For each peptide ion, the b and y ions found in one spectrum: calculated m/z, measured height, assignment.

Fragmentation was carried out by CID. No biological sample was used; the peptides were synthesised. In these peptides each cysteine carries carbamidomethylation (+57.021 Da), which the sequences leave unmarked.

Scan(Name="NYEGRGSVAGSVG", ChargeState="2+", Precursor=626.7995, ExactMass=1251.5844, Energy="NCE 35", Mz=np.array([262.140, 278.114, 319.161, 339.154, 382.670, 390.198, 407.156, 423.725, 467.723, 488.246, 489.267, 496.233, 539.749, 569.778, 576.299, 589.283, 620.279, 677.300, 764.332, 789.421, 846.443, 863.401, 934.438, 975.485, 991.459, 1078.491]), abundance=np.array([29, 87, 72, 14, 14, 116, 72, 29, 58, 43, 72, 101, 551, 72, 72, 1000, 29, 29, 72, 29, 188, 420, 348, 217, 116, 203]), assignment=["y3", "b2", "y4", "b6 2+", "b7 2+", "y5", "b3", "y10 2+", "b9 2+", "y11 2+", "y6", "b10 2+", "b11 2+", "y12 2+", "y7", "b12 2+", "b5", "b6", "b7", "y9", "y10", "b8", "b9", "y11", "b10", "b11"])

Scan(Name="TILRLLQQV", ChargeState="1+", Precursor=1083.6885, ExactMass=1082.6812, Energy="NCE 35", Mz=np.array([328.223, 374.203, 484.324, 487.287, 597.408, 600.372, 710.492, 756.473, 838.551, 869.557, 966.609, 982.641]), abundance=np.array([20, 30, 270, 10, 130, 40, 140, 110, 490, 100, 1000, 90]), assignment=["b3", "y3", "b4", "y4", "b5", "y5", "b6", "y6", "b7", "y7", "b8", "y8"])

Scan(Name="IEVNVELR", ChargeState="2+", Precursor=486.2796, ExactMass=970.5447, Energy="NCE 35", Mz=np.array([175.119, 243.134, 288.203, 342.202, 365.216, 417.246, 429.738, 456.245, 516.314, 555.314, 630.357, 684.356, 729.425, 797.440, 858.468]), abundance=np.array([30, 440, 80, 100, 30, 200, 30, 70, 80, 80, 320, 30, 1000, 20, 110]), assignment=["y1", "b2", "y2", "b3", "y6 2+", "y3", "y7 2+", "b4", "y4", "b5", "y5", "b6", "y6", "b7", "y7"])

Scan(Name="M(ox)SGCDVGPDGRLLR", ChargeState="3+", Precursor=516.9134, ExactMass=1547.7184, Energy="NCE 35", Mz=np.array([235.075, 307.708, 413.748, 442.259, 452.127, 491.793, 549.307, 557.388, 567.154, 614.410, 629.322, 657.833, 666.222, 701.349, 723.244, 935.323]), abundance=np.array([91, 333, 106, 1000, 30, 909, 364, 61, 136, 15, 242, 864, 45, 333, 15, 45]), assignment=["b2", "y5 2+", "y7 2+", "y8 2+", "b4", "y9 2+", "y10 2+", "y4", "b5", "y5", "y11 2+", "y12 2+", "b6", "y13 2+", "b7", "b9"])

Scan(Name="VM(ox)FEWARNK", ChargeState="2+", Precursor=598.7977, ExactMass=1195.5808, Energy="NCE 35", Mz=np.array([247.111, 261.156, 394.180, 402.212, 417.257, 468.723, 475.746, 488.294, 523.222, 525.745, 549.263, 674.373, 709.301, 780.339, 803.416, 936.440, 950.484, 1050.483]), abundance=np.array([210, 60, 120, 20, 210, 20, 480, 300, 180, 70, 640, 690, 50, 50, 320, 110, 1000, 140]), assignment=["b2", "y2", "b3", "y6 2+", "y3", "b7 2+", "y7 2+", "y4", "b4", "b8 2+", "y8 2+", "y5", "b5", "b6", "y6", "b7", "y7", "b8"])

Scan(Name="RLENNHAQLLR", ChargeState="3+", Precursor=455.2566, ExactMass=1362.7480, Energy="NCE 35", Mz=np.array([175.119, 288.203, 300.695, 369.224, 382.694, 399.235, 401.287, 418.212, 426.246, 482.241, 483.267, 513.278, 529.346, 538.783, 595.325, 600.383, 604.331, 627.321, 737.442, 764.380]), abundance=np.array([83, 50, 17, 1000, 883, 100, 217, 333, 50, 267, 83, 83, 783, 250, 67, 917, 67, 517, 33, 33]), assignment=["y1", "y2", "y5 2+", "y6 2+", "b6 2+", "b3", "y3", "b7 2+", "y7 2+", "b8 2+", "y8 2+", "b4", "y4", "b9 2+", "b10 2+", "y5", "y10 2+", "b5", "y6", "b6"])

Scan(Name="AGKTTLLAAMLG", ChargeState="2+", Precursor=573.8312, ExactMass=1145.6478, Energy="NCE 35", Mz=np.array([189.123, 257.161, 320.164, 358.208, 378.734, 391.201, 414.253, 459.256, 462.238, 479.773, 509.802, 536.315, 538.313, 685.424, 688.406, 756.461, 789.454, 827.499, 890.502, 958.539]), abundance=np.array([120, 40, 90, 30, 10, 100, 180, 90, 220, 660, 50, 1000, 110, 430, 50, 360, 20, 410, 10, 900]), assignment=["y2", "b3", "y3", "b4", "b8 2+", "y4", "b9 2+", "b5", "y5", "b10 2+", "y10 2+", "b11 2+", "y11 2+", "b7", "y7", "b8", "y8", "b9", "y9", "b10"])

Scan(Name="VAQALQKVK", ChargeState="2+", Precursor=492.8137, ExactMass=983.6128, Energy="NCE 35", Mz=np.array([147.113, 171.113, 246.181, 299.171, 343.732, 370.208, 374.276, 407.761, 419.761, 443.279, 483.293, 502.335, 611.351, 615.419, 686.456, 739.446, 814.515, 838.515, 885.552]), abundance=np.array([83, 131, 107, 226, 48, 167, 143, 643, 60, 940, 500, 179, 131, 607, 1000, 131, 405, 607, 71]), assignment=["y1", "b2", "y2", "b3", "y6 2+", "b4", "y3", "y7 2+", "b8 2+", "y8 2+", "b5", "y4", "b6", "y5", "y6", "b7", "y7", "b8", "y8"])

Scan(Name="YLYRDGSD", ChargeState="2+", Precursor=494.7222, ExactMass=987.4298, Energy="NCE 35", Mz=np.array([221.077, 277.155, 278.098, 393.125, 413.190, 428.203, 440.218, 549.226, 596.319, 711.346, 712.290, 768.367, 825.374, 855.400]), abundance=np.array([10, 220, 30, 20, 20, 40, 40, 80, 50, 40, 1000, 20, 50, 60]), assignment=["y2", "b2", "y3", "y4", "y7 2+", "b7 2+", "b3", "y5", "b4", "b5", "y6", "b6", "y7", "b7"])